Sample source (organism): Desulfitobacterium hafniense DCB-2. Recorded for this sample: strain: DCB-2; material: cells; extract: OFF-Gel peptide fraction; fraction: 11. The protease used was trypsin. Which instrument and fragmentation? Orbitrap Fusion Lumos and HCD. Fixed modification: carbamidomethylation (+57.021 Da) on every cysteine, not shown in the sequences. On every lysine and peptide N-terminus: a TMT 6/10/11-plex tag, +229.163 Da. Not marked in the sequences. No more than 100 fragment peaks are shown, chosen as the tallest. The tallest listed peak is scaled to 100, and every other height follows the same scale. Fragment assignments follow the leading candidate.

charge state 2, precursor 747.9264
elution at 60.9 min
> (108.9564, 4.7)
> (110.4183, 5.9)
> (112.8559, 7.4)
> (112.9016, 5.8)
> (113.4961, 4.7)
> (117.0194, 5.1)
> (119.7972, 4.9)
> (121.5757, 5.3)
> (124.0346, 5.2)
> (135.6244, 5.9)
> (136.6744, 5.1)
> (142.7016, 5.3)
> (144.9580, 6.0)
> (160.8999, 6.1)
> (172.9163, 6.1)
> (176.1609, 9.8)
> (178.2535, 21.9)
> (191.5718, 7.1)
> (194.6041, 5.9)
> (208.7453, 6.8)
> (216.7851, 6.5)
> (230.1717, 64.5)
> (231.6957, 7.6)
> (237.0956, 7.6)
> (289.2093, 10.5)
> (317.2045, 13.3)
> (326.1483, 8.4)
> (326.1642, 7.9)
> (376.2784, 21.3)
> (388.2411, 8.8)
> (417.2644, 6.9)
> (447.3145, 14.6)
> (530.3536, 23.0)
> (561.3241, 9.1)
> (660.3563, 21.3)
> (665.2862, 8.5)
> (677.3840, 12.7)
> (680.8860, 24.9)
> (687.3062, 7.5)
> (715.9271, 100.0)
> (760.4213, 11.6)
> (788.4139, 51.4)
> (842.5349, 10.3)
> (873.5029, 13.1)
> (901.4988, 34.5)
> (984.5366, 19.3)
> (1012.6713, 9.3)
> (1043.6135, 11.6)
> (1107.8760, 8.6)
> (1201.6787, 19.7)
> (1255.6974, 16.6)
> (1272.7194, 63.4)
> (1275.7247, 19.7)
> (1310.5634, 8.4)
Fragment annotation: 230.1717 (cleaved tag), 289.2093 (a1+), 317.2045 (b1+), 376.2784 (y1+), 388.2411 (b2+), 417.2644 (a3+), 447.3145 (y2+), 530.3536 (y3-CH4SO+), 660.3563 (b6+), 715.9271 (precursor-CH4SO++), 760.4213 (a7+), 788.4139 (b7+), 842.5349 (y6-CH4SO+), 873.5029 (a8+), 901.4988 (b8+), 984.5366 (b9-CH4SO+), 1043.6135 (y9-CH4SO+)
Rank 1: SAGGSAQLM[Oxidation]AK
Reliability: 0.99
Close rivals: none close
Modifications: oxidation on M9; Molecular formula: C57[13C]8H113N15[15N]2O20S; Precursor error: +7.0 ppm; Share of listed intensity explained: 53%; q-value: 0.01; Species: Desulfitobacterium hafniense; Stretches of unproven order: G3-A6